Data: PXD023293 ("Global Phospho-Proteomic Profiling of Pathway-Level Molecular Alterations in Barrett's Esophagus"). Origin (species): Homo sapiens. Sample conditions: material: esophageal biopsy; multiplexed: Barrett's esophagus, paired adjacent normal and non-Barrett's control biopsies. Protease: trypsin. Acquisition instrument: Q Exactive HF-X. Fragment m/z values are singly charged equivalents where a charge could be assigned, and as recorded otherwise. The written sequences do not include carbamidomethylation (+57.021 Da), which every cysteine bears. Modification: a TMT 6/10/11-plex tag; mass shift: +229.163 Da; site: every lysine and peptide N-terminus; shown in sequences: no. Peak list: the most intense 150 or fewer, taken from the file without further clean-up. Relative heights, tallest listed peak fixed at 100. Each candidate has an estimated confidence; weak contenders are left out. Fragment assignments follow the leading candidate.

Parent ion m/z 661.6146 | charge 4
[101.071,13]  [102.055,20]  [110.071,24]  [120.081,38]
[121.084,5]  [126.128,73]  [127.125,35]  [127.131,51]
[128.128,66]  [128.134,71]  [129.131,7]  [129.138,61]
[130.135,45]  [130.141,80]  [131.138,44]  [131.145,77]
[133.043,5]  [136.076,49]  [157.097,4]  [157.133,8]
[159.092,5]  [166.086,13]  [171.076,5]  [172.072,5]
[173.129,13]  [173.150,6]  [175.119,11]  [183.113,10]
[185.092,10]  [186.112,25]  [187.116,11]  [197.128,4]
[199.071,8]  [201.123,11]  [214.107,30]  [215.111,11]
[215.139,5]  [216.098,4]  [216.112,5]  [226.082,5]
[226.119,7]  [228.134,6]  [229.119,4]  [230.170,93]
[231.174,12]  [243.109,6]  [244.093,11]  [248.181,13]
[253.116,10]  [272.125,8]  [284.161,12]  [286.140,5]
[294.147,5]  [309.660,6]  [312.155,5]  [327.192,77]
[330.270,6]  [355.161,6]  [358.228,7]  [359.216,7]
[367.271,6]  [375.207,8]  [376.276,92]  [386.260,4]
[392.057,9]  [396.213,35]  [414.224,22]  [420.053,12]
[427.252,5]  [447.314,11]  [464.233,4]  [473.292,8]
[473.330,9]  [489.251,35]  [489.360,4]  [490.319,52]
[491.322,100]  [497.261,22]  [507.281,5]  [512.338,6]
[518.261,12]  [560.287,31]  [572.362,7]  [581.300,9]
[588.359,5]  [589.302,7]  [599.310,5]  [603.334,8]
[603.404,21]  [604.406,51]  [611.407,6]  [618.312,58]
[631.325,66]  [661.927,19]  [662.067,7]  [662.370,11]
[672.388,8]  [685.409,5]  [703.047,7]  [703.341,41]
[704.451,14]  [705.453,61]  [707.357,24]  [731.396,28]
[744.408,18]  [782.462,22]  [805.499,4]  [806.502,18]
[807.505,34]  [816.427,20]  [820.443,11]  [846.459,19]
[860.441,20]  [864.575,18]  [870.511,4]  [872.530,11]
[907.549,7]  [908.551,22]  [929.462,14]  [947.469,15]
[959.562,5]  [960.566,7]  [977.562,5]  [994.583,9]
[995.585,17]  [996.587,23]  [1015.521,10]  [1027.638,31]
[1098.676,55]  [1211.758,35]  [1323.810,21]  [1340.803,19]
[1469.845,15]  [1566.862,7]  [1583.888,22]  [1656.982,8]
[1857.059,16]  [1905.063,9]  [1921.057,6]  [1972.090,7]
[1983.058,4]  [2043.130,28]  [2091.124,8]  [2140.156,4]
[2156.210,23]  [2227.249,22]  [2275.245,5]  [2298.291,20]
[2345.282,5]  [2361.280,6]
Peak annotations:
y1 376.276
y2++ 367.271
y3 864.575
y4 1027.638
y5 1098.676
y6 1211.758
y7 1340.803
y8 1469.845
y9 1583.888
b1 359.216
b3 618.312
b4 731.396
b5 860.441
b6 947.469
y9-NH3 1566.862
b6-H2O 929.462
Imm-Q 101.071
Imm-E 102.055
Imm-Y 136.076
intact tag 230.170
reporter ion 126.128
reporter ion 127.125
reporter ion 127.131
reporter ion 128.128
reporter ion 128.134
reporter ion 129.131
reporter ion 129.138
reporter ion 130.135
reporter ion 130.141
reporter ion 131.138
reporter ion 131.145
intact tag 13C 231.174
Putative IDs: {"EMQIESLNEELAYMKK": "very strong"}
Mods: only the fixed ones; Calculated mass: 2642.4268 Da; Precursor mass error: +0.9 ppm; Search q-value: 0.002; Cleavage: one end was not made by the enzyme; Order not fixed by the main ion series: M2-Q3